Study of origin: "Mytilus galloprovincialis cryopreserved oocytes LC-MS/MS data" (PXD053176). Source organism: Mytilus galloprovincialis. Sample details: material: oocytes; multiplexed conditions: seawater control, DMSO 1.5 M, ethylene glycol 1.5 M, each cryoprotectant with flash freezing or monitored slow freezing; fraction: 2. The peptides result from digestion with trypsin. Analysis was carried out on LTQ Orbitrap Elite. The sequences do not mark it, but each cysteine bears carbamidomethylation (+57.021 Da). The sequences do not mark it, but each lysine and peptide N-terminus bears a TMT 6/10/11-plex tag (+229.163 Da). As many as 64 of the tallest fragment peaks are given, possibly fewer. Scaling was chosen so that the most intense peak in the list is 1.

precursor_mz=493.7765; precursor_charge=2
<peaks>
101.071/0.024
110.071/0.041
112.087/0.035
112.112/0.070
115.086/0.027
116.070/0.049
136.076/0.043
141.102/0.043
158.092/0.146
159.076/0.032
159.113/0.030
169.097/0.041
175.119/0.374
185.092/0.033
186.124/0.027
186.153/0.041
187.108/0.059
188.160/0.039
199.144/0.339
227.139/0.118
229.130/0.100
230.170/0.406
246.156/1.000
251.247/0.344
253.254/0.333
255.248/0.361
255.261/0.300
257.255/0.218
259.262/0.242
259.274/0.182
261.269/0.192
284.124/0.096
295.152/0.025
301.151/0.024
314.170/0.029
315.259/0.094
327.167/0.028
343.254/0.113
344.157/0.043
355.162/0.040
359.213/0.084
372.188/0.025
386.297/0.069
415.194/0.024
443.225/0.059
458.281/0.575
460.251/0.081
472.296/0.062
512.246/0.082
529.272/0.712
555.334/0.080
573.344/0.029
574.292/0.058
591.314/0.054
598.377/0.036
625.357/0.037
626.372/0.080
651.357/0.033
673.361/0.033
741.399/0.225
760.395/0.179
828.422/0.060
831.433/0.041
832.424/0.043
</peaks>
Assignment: LDPADAR
Certainty: 99%
PTMs: only the fixed ones
Chemical formula: C39[13C]4H72N11[15N]O14
Calculated mass: 985.5395 Da
Error: -1.1 ppm
Intensity explained: 51%
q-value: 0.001
Residues the ladder does not order: none
Annotated peaks: 112.087 -> immonium R-NH3, 141.102 -> int(PA-CO), 158.092 -> y1-NH3, 169.097 -> int(PA), 175.119 -> y1, 229.130 -> y2-NH3, 230.170 -> whole tag, 246.156 -> y2, 284.124 -> int(DPA), 315.259 -> a1, 343.254 -> b1, 344.157 -> y3-NH3, 355.162 -> int(PADA), 415.194 -> y4-NH3, 458.281 -> b2, 512.246 -> y5-NH3, 529.272 -> y5, 555.334 -> b3, 598.377 -> a4, 626.372 -> b4, 741.399 -> b5